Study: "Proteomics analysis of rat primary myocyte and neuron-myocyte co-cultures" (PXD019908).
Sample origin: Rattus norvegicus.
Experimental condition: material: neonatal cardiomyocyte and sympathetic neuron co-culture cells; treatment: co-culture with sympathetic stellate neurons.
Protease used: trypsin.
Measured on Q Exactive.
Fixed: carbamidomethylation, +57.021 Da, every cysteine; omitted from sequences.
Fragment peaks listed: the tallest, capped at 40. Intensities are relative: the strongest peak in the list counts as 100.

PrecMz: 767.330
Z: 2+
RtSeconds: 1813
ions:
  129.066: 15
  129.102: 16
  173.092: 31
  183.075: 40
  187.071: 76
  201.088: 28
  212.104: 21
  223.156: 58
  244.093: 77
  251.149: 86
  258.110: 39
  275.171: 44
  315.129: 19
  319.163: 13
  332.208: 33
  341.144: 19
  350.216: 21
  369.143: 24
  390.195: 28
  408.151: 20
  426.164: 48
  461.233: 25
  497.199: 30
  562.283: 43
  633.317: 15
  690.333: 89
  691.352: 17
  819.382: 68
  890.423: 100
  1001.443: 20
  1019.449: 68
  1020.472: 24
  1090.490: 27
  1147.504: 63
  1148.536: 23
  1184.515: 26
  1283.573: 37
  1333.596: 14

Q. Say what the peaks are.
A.
275.171 → y3
390.195 → y4
461.233 → y5
562.283 → y6
633.317 → y7
690.333 → y8
819.382 → y9
890.423 → y10
1019.449 → y11
1090.490 → y12
1147.504 → y13
1333.596 → y15
201.088 → b2
258.110 → b3
129.102 → y1-H2O
1001.443 → y11-H2O
183.075 → b2-H2O
369.143 → b4-H2O
426.164 → b5-H2O
497.199 → b6-H2O
173.092 → a2
129.066 → internal-AG
187.071 → internal-GE
244.093 → internal-GEG
315.129 → internal-AGEG

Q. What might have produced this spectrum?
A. EAGEGAEAEGATADGAK, probability 90%

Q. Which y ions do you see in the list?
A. y3, y4, y5, y6, y7, y8, y9, y10, y11, y12, y13 and y15.

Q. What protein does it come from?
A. Myristoylated alanine-rich C-kinase substrate (Marcks, P30009), residues 170 to 186.

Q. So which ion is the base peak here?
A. The peak at m/z 890.423 is assigned to y10, which represents the last 10 residues (AEGATADGAK), charge 1+.

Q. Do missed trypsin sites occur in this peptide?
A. None.